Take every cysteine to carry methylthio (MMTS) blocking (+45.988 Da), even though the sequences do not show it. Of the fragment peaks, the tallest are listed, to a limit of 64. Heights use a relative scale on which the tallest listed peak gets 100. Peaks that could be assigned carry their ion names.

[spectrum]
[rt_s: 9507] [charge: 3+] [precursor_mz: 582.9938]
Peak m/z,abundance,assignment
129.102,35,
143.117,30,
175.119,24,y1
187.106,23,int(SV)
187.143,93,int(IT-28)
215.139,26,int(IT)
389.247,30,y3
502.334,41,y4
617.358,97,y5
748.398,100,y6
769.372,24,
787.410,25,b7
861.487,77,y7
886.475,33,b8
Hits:
1. KLITDESVLMDLLTR: 0.99
Precursor mass error: -0.1 ppm
Explained intensity: 86%
Protein's organism: Saccharomyces cerevisiae

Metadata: Sample species: Saccharomyces cerevisiae. Sample conditions: material: whole cell lysate, affinity pulldown eluate; medium: YPD; time: mid-exponential phase. Proteins were cut into peptides with trypsin. The spectra were recorded on Q Exactive.